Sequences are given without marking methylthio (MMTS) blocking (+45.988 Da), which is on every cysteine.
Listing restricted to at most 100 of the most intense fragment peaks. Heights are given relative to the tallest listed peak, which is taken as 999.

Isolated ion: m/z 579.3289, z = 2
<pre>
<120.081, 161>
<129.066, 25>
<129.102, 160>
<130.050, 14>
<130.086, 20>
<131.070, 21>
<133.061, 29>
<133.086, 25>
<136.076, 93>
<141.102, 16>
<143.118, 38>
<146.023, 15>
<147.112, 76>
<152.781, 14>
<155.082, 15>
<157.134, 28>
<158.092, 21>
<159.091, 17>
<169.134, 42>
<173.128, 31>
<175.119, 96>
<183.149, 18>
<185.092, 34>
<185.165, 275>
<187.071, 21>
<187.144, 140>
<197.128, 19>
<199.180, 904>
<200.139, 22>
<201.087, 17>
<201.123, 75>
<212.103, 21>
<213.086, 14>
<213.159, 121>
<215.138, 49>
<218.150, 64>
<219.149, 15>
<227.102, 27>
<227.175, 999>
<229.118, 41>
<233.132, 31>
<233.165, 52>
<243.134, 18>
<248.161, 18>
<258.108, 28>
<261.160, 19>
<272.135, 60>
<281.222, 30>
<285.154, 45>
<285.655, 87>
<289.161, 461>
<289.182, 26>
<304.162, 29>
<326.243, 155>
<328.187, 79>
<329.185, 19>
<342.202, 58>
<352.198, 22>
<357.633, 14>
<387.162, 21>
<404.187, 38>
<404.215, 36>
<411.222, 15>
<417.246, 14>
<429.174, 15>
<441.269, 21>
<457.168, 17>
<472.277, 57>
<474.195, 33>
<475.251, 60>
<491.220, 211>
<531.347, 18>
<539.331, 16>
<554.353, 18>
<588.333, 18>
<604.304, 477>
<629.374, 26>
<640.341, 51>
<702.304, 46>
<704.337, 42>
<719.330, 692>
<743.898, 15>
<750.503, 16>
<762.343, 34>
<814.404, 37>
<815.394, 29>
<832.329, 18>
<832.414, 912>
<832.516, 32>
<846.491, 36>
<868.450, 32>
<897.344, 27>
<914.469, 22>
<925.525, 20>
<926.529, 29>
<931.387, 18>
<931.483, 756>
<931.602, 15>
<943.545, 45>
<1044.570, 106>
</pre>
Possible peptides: {"LLVLDLSDNR": 0.99}
Modifications: none; Elemental formula: C50H88N14O17; Calculated monoisotopic mass: 1156.6452 Da; Precursor mass error: -1.7 ppm; Share of listed intensity explained: 73%; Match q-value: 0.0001; Precursor neutral mass: 1156.643 Da; Order not shown by the fragments: none
Labelled peaks: 227.18 -> b2, 832.41 -> y7, 199.18 -> a2, 931.48 -> y8, 719.33 -> y6, 604.30 -> y5, 289.16 -> y2, 185.17 -> int(LV-CO), 491.22 -> y4, 326.24 -> b3, 213.16 -> int(LV), 1044.57 -> y9, 175.12 -> y1, 328.19 -> int(VLD), 201.12 -> int(LS), 272.14 -> y2-NH3, 342.20 -> int(LDL), 702.30 -> y6-NH3, 229.12 -> int(LD), 404.19 -> y3, 814.40 -> y7-H2O, 474.20 -> y4-NH3, 173.13 -> int(LS-CO), 815.39 -> y7-NH3, 387.16 -> y3-NH3, 441.27 -> int(LVLD), 158.09 -> y1-NH3, 554.35 -> b5

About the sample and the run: organism=Marchantia polymorpha. Proteolysis was carried out with trypsin. The mass spectrometer used was Orbitrap Exploris 480, with HCD as the fragmentation method.